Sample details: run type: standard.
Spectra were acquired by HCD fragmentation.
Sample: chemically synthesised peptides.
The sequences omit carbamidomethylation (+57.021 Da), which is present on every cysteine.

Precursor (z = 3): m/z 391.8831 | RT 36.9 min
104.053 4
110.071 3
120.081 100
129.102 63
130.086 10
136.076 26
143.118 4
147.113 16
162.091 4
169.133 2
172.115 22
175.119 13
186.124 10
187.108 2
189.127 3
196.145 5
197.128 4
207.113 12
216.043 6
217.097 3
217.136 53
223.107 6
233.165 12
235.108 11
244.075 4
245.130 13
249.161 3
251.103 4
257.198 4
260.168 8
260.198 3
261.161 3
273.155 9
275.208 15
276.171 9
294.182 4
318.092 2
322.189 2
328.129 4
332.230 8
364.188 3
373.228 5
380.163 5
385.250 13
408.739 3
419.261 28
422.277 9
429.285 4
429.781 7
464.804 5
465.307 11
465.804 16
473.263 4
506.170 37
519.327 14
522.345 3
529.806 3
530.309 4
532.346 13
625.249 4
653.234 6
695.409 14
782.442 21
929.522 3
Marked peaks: 147.113 (y1 +K); 275.208 (y2 +K); 332.230 (y3 +G); 419.261 (y4 +S); 532.346 (y5 +L); 695.409 (y6 +Y); 782.442 (y7 +S); 245.130 (b2 +MI); 129.102 (y1-H2O); 130.086 (y1-NH3); 257.198 (y2-H2O); 217.136 (a2); 186.124 (int. GK); 207.113 (int. FS-CO); 217.097 (int. FS-H2O); 223.107 (int. SY-CO); 233.165 (int. IF-CO); 235.108 (int. FS); 251.103 (int. SY); 261.161 (int. IF); 273.155 (int. SGK); 364.188 (int. SYL); 104.053 (Imm-M); 120.081 (Imm-F); 136.076 (Imm-Y)
Putative IDs:
- MIFSYLSGKK: firm, 99%
PTMs: none
Chemical formula: C55H88N12O14S
Theoretical neutral mass: 1172.6264 Da
Precursor mass error: +0.9 ppm
Explained intensity: 64%
Precursor neutral mass: 1172.627 Da